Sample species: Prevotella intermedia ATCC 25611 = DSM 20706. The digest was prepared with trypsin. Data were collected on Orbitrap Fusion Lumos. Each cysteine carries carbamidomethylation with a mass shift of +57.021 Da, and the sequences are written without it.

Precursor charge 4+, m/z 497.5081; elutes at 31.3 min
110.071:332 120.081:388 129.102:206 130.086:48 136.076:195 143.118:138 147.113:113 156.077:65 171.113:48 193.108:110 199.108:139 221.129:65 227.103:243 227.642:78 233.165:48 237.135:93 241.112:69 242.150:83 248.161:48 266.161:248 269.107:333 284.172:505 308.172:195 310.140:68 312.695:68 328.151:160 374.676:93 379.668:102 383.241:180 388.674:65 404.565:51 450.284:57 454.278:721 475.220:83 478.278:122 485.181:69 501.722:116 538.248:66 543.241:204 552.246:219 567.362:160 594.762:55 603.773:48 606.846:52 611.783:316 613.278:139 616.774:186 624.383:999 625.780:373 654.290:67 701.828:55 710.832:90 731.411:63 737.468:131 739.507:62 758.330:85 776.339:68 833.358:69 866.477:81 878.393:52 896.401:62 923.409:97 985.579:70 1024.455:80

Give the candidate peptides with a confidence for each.
1) HMSEKYPETFIGIAVHK - 98%

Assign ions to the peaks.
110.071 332 imm. H
120.081 388 imm. F
129.102 206 y1-H2O
130.086 48 y1-NH3
136.076 195 imm. Y
143.118 138 int IG-CO
147.113 113 y1
156.077 65 n/a
171.113 48 int IG
193.108 110 n/a
199.108 139 int PE-CO
221.129 65 n/a
227.103 243 int PE
227.642 78 y4^2+
233.165 48 n/a
237.135 93 int VH
241.112 69 a2
242.150 83 int GIA
248.161 48 n/a
266.161 248 y2-H2O
269.107 333 b2
284.172 505 y2
308.172 195 int AVH
310.140 68 int PET-H2O
312.695 68 y6^2+
328.151 160 int PET
374.676 93 n/a
379.668 102 b6-H2O^2+
383.241 180 y3
388.674 65 b6^2+
404.565 51 y11^3+
450.284 57 n/a
454.278 721 y4
475.220 83 int PETF
478.278 122 n/a
485.181 69 b4
501.722 116 b8^2+
538.248 66 n/a
543.241 204 b9-H2O^2+
552.246 219 b9^2+
567.362 160 y5
594.762 55 n/a
603.773 48 n/a
606.846 52 n/a
611.783 316 n/a
613.278 139 b5
616.774 186 b10-H2O^2+
624.383 999 y6
625.780 373 b10^2+
654.290 67 n/a
701.828 55 b12-H2O^2+
710.832 90 b12^2+
731.411 63 n/a
737.468 131 y7
739.507 62 n/a
758.330 85 b6-H2O
776.339 68 b6
833.358 69 n/a
866.477 81 n/a
878.393 52 n/a
896.401 62 n/a
923.409 97 n/a
985.579 70 y9
1024.455 80 n/a

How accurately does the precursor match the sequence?
Calculated m/z: 497.5081; error: 0.0 ppm.

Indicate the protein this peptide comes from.
Secretion protein (CTM53_06745, A0AAJ3RT95), residues 313 to 329 (other genes whose proteins hold it: 2).

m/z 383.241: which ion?
Peak at m/z 383.241, assigned y3: the last 3 residues (VHK), charge 1+.